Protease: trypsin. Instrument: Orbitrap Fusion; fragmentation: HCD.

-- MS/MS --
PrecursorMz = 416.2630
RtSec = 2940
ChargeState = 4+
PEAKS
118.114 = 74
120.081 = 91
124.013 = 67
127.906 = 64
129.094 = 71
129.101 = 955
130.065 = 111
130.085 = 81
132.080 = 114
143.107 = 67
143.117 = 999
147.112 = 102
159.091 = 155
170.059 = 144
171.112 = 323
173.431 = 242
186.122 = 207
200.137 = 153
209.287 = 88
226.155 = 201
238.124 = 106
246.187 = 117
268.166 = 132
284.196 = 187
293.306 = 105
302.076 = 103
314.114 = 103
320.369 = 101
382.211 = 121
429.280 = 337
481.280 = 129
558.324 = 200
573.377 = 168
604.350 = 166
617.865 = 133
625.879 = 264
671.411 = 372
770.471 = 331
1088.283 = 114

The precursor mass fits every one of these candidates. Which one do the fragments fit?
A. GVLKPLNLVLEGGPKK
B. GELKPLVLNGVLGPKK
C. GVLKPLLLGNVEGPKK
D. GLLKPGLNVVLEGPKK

The answer is D, GLLKPGLNVVLEGPKK. Matches (b and y ions) = 2 for A, 2 for B, 3 for C and 8 for D.

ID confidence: 0.99
Fragment assignments: 147.112 y1+ | 429.280 y4+ | 558.324 y5+ | 671.411 y6+ | 770.471 y7+ | 625.879 y12++ | 171.112 b2+ | 284.196 b3+ | 129.101 y1-H2O+ | 130.085 y1-NH3+ | 143.117 a2+ | 226.155 internal KP | 268.166 internal PGL